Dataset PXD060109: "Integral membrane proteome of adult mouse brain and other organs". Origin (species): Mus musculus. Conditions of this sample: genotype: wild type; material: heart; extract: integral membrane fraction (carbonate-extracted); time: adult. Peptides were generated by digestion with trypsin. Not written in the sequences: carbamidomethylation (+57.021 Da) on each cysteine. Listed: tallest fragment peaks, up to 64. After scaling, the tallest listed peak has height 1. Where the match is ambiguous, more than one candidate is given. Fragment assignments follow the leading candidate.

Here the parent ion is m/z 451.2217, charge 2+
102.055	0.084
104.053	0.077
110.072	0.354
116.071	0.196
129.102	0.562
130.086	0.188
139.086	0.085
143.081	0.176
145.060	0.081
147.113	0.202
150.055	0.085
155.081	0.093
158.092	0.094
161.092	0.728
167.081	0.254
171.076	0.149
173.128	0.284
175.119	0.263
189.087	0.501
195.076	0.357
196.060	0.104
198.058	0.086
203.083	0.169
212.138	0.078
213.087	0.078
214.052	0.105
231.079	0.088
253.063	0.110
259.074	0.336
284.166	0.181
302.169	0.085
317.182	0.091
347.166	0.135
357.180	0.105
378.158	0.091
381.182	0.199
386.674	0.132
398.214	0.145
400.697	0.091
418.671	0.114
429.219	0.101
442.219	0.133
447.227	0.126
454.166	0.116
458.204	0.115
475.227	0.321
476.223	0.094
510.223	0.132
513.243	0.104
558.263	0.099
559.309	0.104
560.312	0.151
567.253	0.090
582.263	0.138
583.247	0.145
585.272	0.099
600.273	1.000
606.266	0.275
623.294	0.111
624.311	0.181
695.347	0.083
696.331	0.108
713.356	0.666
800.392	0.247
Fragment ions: 147.113 is y1; 398.214 is y3; 513.243 is y4; 600.273 is y5; 713.356 is y6; 357.180 is y6++; 800.392 is y7; 400.697 is y7++; 189.087 is b2; 302.169 is b3; 129.102 is y1-H2O; 130.086 is y1-NH3; 381.182 is y3-NH3; 582.263 is y5-H2O; 583.247 is y5-NH3; 695.347 is y6-H2O; 696.331 is y6-NH3; 171.076 is b2-H2O; 284.166 is b3-H2O; 161.092 is a2; 442.219 is precursor-H2O++; 454.166 is internal SDNH; 110.072 is immonium H
Candidate: TSLSDNHK
Match probability: 99%
Modifications: none
Elemental formula: C36H60N12O15
Theoretical neutral mass: 900.4301 Da
Share of listed intensity explained: 52%
Cleavages seen: 6 of 7
Source protein: m-AAA protease-interacting protein 1, mitochondrial (Maip1, Q8BHE8)
Taxon: Mus musculus
Precursor neutral mass: 900.429 Da
Specificity: one end was not made by the enzyme